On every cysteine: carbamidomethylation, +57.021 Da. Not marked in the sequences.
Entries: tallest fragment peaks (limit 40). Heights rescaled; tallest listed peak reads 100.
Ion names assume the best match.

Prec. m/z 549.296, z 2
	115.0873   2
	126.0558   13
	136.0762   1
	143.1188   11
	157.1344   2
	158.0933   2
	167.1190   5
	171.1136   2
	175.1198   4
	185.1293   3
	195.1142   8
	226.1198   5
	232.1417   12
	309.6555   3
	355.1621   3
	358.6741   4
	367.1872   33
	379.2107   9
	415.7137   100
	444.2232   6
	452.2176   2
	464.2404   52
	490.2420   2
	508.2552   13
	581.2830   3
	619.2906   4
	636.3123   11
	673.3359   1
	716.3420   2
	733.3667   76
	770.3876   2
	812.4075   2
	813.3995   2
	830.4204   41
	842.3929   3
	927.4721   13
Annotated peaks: 175.1198 (y(1)), 232.1417 (y(2)), 379.2107 (y(3)), 508.2552 (y(4)), 636.3123 (y(5)), 733.3667 (y(6)), 367.1872 (y(6)++), 830.4204 (y(7)), 415.7137 (y(7)++), 927.4721 (y(8)), 464.2404 (y(8)++), 171.1136 (b(2)), 158.0933 (y(1)-NH3), 490.2420 (y(4)-H2O), 619.2906 (y(5)-NH3), 309.6555 (y(5)-H2O++), 716.3420 (y(6)-NH3), 358.6741 (y(6)-NH3++), 812.4075 (y(7)-H2O), 813.3995 (y(7)-NH3), 143.1188 (a(2)), 167.1190 (int(PP-CO)), 195.1142 (int(PP)), 226.1198 (int(PQ)), 355.1621 (int(PQE)), 452.2176 (int(PPQE))
Sequences that fit: {"GLPPPQEFGR": 0.99}
Modifications: none
Molecular formula: C50H76N14O14
Matched intensity: 92%
Bonds covered: 8 of 9
Order taken from the database: G1-L2

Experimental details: The sample analysed here came from Homo sapiens. Precursors were fragmented using HCD.